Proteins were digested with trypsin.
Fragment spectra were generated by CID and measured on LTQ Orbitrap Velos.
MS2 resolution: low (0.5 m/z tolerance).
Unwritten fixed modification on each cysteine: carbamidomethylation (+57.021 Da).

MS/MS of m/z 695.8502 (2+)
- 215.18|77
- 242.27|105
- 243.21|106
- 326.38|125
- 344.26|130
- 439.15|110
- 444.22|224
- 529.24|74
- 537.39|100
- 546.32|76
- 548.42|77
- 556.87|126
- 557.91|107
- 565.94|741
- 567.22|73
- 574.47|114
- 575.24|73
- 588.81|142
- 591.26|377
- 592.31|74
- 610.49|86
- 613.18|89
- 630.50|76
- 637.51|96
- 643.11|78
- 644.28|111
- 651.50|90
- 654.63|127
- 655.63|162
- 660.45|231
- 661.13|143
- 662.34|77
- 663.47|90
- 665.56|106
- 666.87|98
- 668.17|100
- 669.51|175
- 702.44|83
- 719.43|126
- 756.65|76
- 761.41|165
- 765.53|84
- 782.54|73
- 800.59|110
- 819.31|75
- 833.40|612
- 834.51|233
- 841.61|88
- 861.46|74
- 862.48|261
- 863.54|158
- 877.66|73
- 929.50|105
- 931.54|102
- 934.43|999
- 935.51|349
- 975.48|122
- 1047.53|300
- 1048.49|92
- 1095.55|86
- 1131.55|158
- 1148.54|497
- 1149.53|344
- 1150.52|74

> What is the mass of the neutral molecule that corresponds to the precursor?
Mass (neutral) 1389.686 Da, computed as (m/z − 1.00728) × 2.

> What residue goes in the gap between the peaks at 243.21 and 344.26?
Gap of 101.05 observed, consistent with residue mass 101.05 for threonine (T).

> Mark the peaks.
y2 +SK[Label:13C(6)15N(2)] (242.27); y4 +SD (444.22); y5 +F (591.26); y6 +Q (719.43); y7 +N (833.40); y8 +T (934.43); y9 +L (1047.53); y10 +T (1148.54); b2 +LE (243.21); b3 +T (344.26); y10-H2O^2+ (565.94); y11-H2O^2+ (630.50); b7-H2O (782.54); b8-H2O (929.50); a2 (215.18); b10-H2O or y10-NH3 (1131.55); y5 13C (592.31); y7 13C (834.51); y8 13C (935.51); y9 13C (1048.49)

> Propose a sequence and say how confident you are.
LETLTNQFSDSK[Label:13C(6)15N(2)]
Certainty: 0.99
Other contenders: none found

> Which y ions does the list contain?
y2, y4, y5, y6, y7, y8, y9 and y10.

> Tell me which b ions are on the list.
b2 and b3.

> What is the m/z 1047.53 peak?
The peak at m/z 1047.53 is assigned to y9, which represents the last 9 residues (LTNQFSDSK), charge 1+.

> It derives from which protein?
ELKS/Rab6-interacting/CAST family member 1 (ERC1, Q8IUD2), residues 489 to 500.